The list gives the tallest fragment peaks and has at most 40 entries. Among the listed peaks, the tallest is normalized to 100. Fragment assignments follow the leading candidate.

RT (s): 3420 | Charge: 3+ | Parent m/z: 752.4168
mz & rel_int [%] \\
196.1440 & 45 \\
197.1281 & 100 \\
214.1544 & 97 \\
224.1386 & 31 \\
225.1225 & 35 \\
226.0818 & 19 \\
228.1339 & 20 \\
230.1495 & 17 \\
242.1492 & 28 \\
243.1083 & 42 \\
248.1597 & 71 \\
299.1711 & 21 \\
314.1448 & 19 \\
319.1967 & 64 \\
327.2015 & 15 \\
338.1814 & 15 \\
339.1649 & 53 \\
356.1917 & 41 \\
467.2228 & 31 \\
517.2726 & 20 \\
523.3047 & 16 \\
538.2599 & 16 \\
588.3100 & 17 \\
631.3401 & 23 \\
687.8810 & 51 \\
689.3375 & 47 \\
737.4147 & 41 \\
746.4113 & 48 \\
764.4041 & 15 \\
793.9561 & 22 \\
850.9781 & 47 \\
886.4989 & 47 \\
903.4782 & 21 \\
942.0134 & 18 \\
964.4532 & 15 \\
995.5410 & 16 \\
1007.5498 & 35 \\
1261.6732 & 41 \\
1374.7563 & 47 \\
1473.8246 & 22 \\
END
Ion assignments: {"214.15": "a2", "224.14": "b2-H2O", "225.12": "b2-NH3", "228.13": "int(LN)", "230.15": "y2-H2O", "242.15": "b2", "243.11": "int(NQ)", "248.16": "y2", "299.17": "int(ANL)", "314.14": "int(NQA)", "319.20": "y3", "327.20": "int(NLV)", "338.18": "b3-H2O", "339.16": "b3-NH3", "356.19": "b3", "467.22": "b4-NH3", "523.30": "y9(2+)", "538.26": "b5-NH3", "631.34": "y11(2+)", "687.88": "y12(2+)", "737.41": "y13(2+)", "746.41": "precursor-H2O(3+)", "764.40": "b7-H2O", "793.96": "y14(2+)", "850.98": "y15(2+)", "886.50": "y16(2+)", "903.48": "b16-H2O(2+)", "942.01": "y17-NH3(2+)", "995.54": "b18-H2O(2+)", "1007.55": "y18(2+)", "1261.67": "y11", "1374.76": "y12", "1473.82": "y13"}
Peptide candidates:
  QLNQANLVISEIRNETIATK (0.99)
Modified residues: none; Monoisotopic mass: 2254.2281 Da; Mass error: +0.2 ppm; Matched intensity: 81%; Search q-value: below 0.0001; From protein: ATP synthase subunit b, chloroplastic (atpF, A0T0E9); Residues: 81-100; Measured neutral mass: 2254.229 Da; Residues whose order the peaks leave open: Q1-L2, S10-E11, I12-I17, T19-K20

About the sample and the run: The sample material stems from Phaeodactylum tricornutum. Recorded for this sample: material: cells. The proteins underwent trypsin digestion. Run on Q Exactive Plus.